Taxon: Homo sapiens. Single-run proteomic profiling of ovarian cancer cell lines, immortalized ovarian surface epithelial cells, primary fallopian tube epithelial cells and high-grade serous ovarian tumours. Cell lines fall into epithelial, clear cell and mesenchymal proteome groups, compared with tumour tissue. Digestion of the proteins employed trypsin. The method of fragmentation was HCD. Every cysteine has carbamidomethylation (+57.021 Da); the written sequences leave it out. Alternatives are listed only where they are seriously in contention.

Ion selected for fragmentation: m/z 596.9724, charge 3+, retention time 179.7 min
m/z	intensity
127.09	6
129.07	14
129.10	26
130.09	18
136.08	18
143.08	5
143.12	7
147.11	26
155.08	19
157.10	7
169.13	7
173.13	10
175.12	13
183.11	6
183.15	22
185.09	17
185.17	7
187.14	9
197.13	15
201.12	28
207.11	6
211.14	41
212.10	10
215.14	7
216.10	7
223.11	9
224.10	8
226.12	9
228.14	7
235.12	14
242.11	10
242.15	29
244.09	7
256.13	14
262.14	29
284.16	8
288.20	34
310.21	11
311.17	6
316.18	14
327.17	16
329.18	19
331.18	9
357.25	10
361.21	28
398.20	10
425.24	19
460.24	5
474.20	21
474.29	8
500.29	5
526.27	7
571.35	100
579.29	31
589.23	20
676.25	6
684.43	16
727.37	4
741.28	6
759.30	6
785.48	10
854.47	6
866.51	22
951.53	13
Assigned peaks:
  571.35 y5+
  242.15 b3+
  262.14 y2+
  361.21 y3+
  129.10 y1-H2O+
  147.11 y1+
  474.20 int(PGGFD)
  589.23 int(PGGFDD)
  329.18 b4+
  425.24 int(PLVD)
  130.09 y1-NH3+
  684.43 y6+
  129.07 b2+
  310.21 int(PLV)
  785.48 y7+
  242.11 int(SPG)
  212.10 int(PGG)
  474.29 y4+
  224.10 int(SPG-H2O)
  311.17 b4-H2O+
Interpretation: GALSPGGFDDSTLPLVDK (secure)
Modified residues: none; Elemental formula: C79H125N19O28; Precursor error: +0.7 ppm; Intensity explained: 45%; Protein match: Splicing regulator ARVCF (ARVCF, O00192); Observed mass: 1787.895 Da; Order not fixed by the main ion series: G1-A2, P5-S11